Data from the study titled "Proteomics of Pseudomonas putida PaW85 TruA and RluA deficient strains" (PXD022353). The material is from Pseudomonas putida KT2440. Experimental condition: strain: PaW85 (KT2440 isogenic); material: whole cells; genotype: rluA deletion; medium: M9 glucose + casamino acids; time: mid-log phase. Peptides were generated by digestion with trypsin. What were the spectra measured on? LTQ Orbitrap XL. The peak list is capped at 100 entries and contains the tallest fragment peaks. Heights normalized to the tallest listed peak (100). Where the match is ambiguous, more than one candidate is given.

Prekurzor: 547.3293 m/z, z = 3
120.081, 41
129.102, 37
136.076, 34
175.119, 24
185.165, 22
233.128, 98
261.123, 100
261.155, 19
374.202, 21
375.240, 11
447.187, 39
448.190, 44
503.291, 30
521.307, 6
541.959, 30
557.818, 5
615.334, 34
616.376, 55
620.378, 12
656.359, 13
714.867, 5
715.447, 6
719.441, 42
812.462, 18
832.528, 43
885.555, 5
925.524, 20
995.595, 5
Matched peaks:
616.38  y5
503.29  y4
175.12  y1
925.52  b9
812.46  b8
656.36  b6
375.24  y3
715.45  y6
885.56  y8
Match: KLDAEVVGLVLQSIR (prob. 99%)
Modified residues: none
Error: -0.5 ppm
Explained intensity: 22%
Bonds covered: 8 of 14
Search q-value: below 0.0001
Protein: Transcriptional regulator (PP_5611, A0A140FWG3)
Taxon: Pseudomonas putida
Observed mass: 1638.966 Da